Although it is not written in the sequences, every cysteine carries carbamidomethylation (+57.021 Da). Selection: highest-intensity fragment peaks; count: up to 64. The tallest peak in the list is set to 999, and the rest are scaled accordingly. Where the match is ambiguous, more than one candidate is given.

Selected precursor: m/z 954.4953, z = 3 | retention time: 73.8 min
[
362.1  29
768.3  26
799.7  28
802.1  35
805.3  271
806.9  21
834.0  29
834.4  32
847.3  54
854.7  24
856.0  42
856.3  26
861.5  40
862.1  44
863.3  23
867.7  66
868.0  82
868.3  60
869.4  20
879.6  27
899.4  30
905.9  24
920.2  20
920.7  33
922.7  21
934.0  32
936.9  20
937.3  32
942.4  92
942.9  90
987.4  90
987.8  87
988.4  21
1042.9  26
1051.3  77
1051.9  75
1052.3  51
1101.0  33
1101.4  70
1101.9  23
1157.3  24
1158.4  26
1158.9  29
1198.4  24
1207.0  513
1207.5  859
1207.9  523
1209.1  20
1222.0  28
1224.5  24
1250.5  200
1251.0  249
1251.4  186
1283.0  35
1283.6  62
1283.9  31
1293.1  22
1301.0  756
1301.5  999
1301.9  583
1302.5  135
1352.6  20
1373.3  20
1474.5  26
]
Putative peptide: FITSPDVQSEYELQGGAGLTPLRPSAK (90%)
PTMs: none; Molecular formula: C127H201N33O42; Calculated monoisotopic mass: 2860.4607 Da; Explained intensity: 35%; Neutral mass: 2860.464 Da; Stretches of unproven order: F1-I2, P5-D6, V7-Q8, S9-E10, Y11-L13, Q14-K27
Ion assignments: y14+ at 1352.6, y17++ +YEL at 879.6, y19++ +SE at 987.4, y21++ +VQ at 1101.0, y23++ +PD at 1207.5, y23+++ at 805.3, y24++ +S at 1251.0, y25++ +T at 1301.5, b3+ +FIT at 362.1

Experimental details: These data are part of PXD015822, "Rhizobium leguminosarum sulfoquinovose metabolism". Taxonomy: Rhizobium cf. leguminosarum. Sample conditions: material: whole cell lysate; treatment: sulfoquinovose. The proteins were cleaved with trypsin. Acquisition: CID on LTQ Orbitrap Elite. Fragment m/z values are accurate only to about 0.5.